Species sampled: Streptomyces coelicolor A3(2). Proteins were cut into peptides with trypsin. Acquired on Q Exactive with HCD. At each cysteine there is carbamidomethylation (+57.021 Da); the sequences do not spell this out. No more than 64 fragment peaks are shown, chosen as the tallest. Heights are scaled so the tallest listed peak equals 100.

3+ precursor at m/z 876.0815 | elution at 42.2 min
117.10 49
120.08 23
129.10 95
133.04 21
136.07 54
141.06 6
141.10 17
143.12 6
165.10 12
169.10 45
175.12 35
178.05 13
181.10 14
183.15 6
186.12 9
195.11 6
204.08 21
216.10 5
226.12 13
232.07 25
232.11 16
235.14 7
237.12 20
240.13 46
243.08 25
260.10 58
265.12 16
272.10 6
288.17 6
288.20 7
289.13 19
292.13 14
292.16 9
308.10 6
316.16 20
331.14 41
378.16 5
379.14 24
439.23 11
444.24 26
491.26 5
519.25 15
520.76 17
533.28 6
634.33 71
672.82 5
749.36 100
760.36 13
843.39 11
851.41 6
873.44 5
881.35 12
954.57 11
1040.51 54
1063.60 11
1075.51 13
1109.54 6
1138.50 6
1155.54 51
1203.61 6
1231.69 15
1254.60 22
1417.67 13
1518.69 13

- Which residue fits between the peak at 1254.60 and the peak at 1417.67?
  A difference of 163.07 is observed; it matches tyrosine (Y), residue mass 163.06.

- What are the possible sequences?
  VCAFCKDKVTYVDYKDTNMLR
Probability: 99%

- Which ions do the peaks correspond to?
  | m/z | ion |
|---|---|
| 175.12 | y1 |
| 288.20 | y2 |
| 533.28 | y4 |
| 634.33 | y5 |
| 749.36 | y6 |
| 439.23 | y7²⁺ |
| 1040.51 | y8 |
| 520.76 | y8²⁺ |
| 1155.54 | y9 |
| 1254.60 | y10 |
| 1417.67 | y11 |
| 873.44 | y14²⁺ |
| 260.10 | b2 |
| 331.14 | b3 |
| 881.35 | b7 |
| 1138.50 | y9-NH3 |
| 232.11 | a2 |
| 204.08 | internal CA-CO |
| 216.10 | internal TN |
| 232.07 | internal CA |
| 237.12 | internal TY-CO |
| 265.12 | internal TY |
| 289.13 | internal CK |
| 308.10 | internal FC |
| 378.16 | internal YVD |
| 379.14 | internal CAF |
| 444.24 | internal DKVT |
| 120.08 | Imm-F |
| 133.04 | Imm-C(cam) |
| 136.07 | Imm-Y |

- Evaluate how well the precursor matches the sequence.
  The mass error is -6.2 ppm, as the calculated m/z is 876.0869.

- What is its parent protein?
  Small ribosomal subunit protein bS18A (rpsR1, P66470), residues 13 to 33.

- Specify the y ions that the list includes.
  y1, y2, y4, y5, y6, y7, y8, y9, y10, y11 and y14.